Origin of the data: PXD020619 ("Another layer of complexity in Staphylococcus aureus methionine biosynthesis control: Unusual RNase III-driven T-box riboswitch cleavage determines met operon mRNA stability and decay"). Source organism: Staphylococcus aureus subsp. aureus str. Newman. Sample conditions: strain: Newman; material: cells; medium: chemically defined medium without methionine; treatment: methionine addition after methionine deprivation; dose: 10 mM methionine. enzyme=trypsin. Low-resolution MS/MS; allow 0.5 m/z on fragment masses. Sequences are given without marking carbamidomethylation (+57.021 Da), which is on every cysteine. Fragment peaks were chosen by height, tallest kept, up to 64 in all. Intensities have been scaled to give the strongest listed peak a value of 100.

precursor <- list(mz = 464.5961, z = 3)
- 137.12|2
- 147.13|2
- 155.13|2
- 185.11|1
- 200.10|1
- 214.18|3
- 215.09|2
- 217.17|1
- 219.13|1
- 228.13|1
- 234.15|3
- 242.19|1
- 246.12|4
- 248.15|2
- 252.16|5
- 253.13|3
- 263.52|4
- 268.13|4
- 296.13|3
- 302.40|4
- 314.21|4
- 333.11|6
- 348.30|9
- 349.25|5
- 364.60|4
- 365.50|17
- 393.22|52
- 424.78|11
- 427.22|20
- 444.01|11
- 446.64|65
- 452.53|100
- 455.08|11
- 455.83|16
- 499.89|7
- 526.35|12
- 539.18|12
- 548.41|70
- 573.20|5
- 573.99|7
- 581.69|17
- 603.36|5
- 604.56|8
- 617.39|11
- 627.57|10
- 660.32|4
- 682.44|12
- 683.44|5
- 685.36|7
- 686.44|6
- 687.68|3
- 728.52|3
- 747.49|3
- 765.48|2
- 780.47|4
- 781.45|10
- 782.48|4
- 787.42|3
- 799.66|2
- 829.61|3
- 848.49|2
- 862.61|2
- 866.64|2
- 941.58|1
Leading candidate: QLHALTTTVGQSK[Label:13C(6)15N(2)], 75%
Assigned peaks: 155.13 y1 | 314.21 y6^2 | 424.78 b8-18^2 | 427.22 y4 | 526.35 y5 | 627.57 y6 | 728.52 y7 | 747.49 b7-18 | 765.48 b7 | 829.61 y8 | 848.49 b8-18